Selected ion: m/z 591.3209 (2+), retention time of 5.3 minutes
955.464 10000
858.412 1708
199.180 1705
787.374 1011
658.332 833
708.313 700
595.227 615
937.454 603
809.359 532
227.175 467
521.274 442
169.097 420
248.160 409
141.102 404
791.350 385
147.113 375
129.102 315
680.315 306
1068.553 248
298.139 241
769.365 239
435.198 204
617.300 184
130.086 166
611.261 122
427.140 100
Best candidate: LLPAEHC(cam)ITK
Match probability: 0.99
Mods: carbamidomethylation on C7 | Elemental formula: C52H88N14O15S | Monoisotopic mass: 1180.6274 Da | Error: -0.2 ppm | Intensity explained: 93% | Cleavages seen: 8 of 9 | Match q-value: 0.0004 | Precursor neutral mass: 1180.627 Da | Order taken from the database: C7-I8
Matched peaks: 129.102 y1-H2O | 130.086 y1-NH3 | 141.102 internal PA-CO | 147.113 y1 | 169.097 internal PA | 199.180 a2 | 227.175 b2 | 248.160 y2 | 298.139 internal PAE | 427.140 internal EHC(cam) | 435.198 internal PAEH | 521.274 y4 | 595.227 internal PAEHC(cam) | 658.332 y5 | 708.313 internal PAEHC(cam)I | 769.365 y6-H2O | 787.374 y6 | 858.412 y7 | 937.454 y8-H2O | 955.464 y8 | 1068.553 y9

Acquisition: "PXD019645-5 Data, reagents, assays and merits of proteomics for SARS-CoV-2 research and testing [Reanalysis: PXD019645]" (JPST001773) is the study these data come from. The proteins underwent trypsin digestion. The measurements were made on Orbitrap Fusion Lumos.